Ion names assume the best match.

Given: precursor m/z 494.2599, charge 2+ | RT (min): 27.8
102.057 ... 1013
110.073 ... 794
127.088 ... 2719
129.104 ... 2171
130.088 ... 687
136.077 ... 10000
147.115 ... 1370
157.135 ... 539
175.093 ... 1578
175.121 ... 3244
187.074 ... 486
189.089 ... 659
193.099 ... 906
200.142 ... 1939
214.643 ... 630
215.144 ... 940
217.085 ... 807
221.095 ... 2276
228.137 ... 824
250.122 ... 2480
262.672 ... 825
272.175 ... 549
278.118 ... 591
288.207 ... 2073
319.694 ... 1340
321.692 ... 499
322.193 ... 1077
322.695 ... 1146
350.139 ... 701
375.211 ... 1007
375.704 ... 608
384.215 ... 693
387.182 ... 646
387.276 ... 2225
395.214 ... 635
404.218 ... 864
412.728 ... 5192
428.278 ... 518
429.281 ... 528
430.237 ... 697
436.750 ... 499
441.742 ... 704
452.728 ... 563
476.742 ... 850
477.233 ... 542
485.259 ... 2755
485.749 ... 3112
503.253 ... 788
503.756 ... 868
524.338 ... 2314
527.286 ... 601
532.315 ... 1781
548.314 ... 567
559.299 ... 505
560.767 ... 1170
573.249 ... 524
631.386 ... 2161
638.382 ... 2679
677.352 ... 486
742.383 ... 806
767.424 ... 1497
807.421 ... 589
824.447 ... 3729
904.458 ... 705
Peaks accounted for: y1 (175.121); y2 (288.207); y3 (387.276); y4 (524.338); y4^2 (262.672); y5 (638.382); y5^2 (319.694); y6 (767.424); y6^2 (384.215); y7 (824.447); y7^2 (412.728); b2 (221.095); b3 (350.139); y6-H2O^2 (375.211); y6-NH3^2 (375.704); y7-NH3 (807.421); y7-NH3^2 (404.218); a2 (193.099); prec-H2O^2 (485.259); prec-NH3^2 (485.749); GE internal (187.074); Imm-E (102.057); Imm-H (110.073); Imm-Y (136.077)
Sequences that fit:
- YGENHVLR: high
Formula: C43H66N14O13
Explained intensity: 57%
Backbone bonds with an ion: 7 of 7
Termini: one end was not made by the enzyme

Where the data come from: Recorded for this sample: material: bacterial cells; medium: meat simulation medium; time: exponential growth phase. The protease here was trypsin. Recorded with HCD fragmentation (instrument: Q Exactive HF-X).